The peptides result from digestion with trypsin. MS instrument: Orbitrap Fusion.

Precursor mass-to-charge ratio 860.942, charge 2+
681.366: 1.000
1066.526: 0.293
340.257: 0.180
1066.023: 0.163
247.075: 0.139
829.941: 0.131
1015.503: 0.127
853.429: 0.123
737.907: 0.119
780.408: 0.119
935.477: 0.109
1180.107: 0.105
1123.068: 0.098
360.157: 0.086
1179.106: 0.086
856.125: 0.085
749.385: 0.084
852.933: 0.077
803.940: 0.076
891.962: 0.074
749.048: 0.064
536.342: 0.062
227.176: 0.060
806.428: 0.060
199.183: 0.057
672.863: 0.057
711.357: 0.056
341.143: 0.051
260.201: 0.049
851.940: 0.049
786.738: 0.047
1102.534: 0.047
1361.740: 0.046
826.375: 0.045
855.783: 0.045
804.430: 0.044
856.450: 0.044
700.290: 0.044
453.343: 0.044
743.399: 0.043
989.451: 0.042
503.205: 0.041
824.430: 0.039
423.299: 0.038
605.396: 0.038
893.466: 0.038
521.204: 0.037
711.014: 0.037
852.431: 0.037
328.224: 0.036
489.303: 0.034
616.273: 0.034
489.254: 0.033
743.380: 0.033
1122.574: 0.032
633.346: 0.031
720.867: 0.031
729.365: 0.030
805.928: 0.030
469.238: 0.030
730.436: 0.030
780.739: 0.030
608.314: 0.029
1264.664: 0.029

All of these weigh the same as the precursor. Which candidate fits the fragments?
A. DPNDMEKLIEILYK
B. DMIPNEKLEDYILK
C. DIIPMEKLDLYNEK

B, DMIPNEKLEDYILK.

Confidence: secure
Marked peaks:
247.075: b2
260.201: y2
341.143: int PNE
360.157: b3
469.238: int PNEK
536.342: y4
672.863: y11-NH3^2+
681.366: y11^2+
700.290: b6
737.907: y12^2+
780.408: y6
851.940: parent-H2O^2+
852.431: parent-NH3^2+
1264.664: y10
1361.740: y11